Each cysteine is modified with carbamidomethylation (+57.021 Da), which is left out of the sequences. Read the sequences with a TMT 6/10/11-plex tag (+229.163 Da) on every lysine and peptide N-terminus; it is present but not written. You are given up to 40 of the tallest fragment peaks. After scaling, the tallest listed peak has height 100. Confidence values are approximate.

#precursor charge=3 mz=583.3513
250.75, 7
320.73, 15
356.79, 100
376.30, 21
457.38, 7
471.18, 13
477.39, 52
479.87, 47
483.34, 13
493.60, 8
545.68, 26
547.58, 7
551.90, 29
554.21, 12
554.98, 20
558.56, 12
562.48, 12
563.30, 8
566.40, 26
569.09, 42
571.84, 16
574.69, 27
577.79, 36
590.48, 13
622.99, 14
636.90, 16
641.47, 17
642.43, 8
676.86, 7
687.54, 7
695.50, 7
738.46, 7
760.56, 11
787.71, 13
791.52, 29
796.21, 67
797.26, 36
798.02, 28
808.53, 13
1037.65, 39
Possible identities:
  GATVTR(+14.02)GVPPPPTVR (more likely than not, 80%)
Annotation:
569.09  y5
545.68  y10(2+)
558.56  b4
493.60  b8(2+)
590.48  b10(2+)
787.71  b14(2+)
641.47  b5-18
577.79  precursor-18(3+)
642.43  b5-18 13C

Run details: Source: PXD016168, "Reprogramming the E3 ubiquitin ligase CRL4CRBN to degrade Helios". Sampled organism(s): Homo sapiens. Peptides were produced with trypsin as the protease. Instrument and fragmentation method: Orbitrap Fusion Lumos, CID. The fragment scans are low resolution (about ±0.5 m/z).